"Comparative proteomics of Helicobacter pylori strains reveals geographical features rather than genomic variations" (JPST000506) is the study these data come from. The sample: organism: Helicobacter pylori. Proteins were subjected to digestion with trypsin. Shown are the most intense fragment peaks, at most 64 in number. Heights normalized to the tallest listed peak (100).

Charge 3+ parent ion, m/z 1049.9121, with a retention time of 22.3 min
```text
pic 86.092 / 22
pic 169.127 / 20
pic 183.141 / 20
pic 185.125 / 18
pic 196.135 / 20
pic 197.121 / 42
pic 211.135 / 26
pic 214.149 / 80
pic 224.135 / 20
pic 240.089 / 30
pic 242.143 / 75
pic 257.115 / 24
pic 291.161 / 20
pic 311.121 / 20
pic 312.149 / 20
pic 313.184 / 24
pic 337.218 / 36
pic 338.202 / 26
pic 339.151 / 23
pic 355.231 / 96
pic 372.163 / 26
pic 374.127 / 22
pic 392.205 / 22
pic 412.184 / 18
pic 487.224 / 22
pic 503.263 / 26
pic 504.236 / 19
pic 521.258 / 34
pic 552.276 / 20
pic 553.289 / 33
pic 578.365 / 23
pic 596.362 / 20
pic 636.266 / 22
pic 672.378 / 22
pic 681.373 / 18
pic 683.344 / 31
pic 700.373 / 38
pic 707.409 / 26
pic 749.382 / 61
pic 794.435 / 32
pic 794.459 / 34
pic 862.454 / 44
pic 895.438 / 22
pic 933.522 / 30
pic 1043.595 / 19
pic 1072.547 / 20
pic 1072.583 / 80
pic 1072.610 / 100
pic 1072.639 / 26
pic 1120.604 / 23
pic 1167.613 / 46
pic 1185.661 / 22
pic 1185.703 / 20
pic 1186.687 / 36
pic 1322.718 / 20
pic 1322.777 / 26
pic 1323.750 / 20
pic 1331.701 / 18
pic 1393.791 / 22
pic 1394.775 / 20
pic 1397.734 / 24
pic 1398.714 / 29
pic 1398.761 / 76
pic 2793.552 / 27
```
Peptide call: QILIQEALGSNDPIVYAHLPIILDETSGK (confidence 0.65); or QILIQEALGSNNPIVYAHLPIILDETSGK selected as M+1 (confidence 0.10); or QILIQQALGSNDPIVYAHLPIILDETSGK selected as M+1 (confidence 0.10)
Fragment annotation (first sequence):
```text
pic 86.092 / 22 (n/a)
pic 169.127 / 20 (n/a)
pic 183.141 / 20 (n/a)
pic 185.125 / 18 (n/a)
pic 196.135 / 20 (n/a)
pic 197.121 / 42 (n/a)
pic 211.135 / 26 (n/a)
pic 214.149 / 80 (n/a)
pic 224.135 / 20 (b2-H2O)
pic 240.089 / 30 (n/a)
pic 242.143 / 75 (n/a)
pic 257.115 / 24 (n/a)
pic 291.161 / 20 (y3)
pic 311.121 / 20 (n/a)
pic 312.149 / 20 (n/a)
pic 313.184 / 24 (n/a)
pic 337.218 / 36 (b3-H2O)
pic 338.202 / 26 (b3-NH3)
pic 339.151 / 23 (n/a)
pic 355.231 / 96 (b3)
pic 372.163 / 26 (internal YAH)
pic 374.127 / 22 (internal GSND)
pic 392.205 / 22 (n/a)
pic 412.184 / 18 (n/a)
pic 487.224 / 22 (n/a)
pic 503.263 / 26 (n/a)
pic 504.236 / 19 (y5-NH3)
pic 521.258 / 34 (y5)
pic 552.276 / 20 (n/a)
pic 553.289 / 33 (n/a)
pic 578.365 / 23 (b5-H2O)
pic 596.362 / 20 (n/a)
pic 636.266 / 22 (n/a)
pic 672.378 / 22 (n/a)
pic 681.373 / 18 (internal PIVYAH)
pic 683.344 / 31 (n/a)
pic 700.373 / 38 (n/a)
pic 707.409 / 26 (b6-H2O)
pic 749.382 / 61 (y7)
pic 794.435 / 32 (n/a)
pic 794.459 / 34 (n/a)
pic 862.454 / 44 (y8)
pic 895.438 / 22 (n/a)
pic 933.522 / 30 (y17²⁺)
pic 1043.595 / 19 (n/a)
pic 1072.547 / 20 (n/a)
pic 1072.583 / 80 (y10)
pic 1072.610 / 100 (n/a)
pic 1072.639 / 26 (n/a)
pic 1120.604 / 23 (n/a)
pic 1167.613 / 46 (y22-H2O²⁺)
pic 1185.661 / 22 (y11)
pic 1185.703 / 20 (n/a)
pic 1186.687 / 36 (n/a)
pic 1322.718 / 20 (y12)
pic 1322.777 / 26 (n/a)
pic 1323.750 / 20 (n/a)
pic 1331.701 / 18 (y25-H2O²⁺)
pic 1393.791 / 22 (y13)
pic 1394.775 / 20 (n/a)
pic 1397.734 / 24 (n/a)
pic 1398.714 / 29 (n/a)
pic 1398.761 / 76 (n/a)
pic 2793.552 / 27 (n/a)
```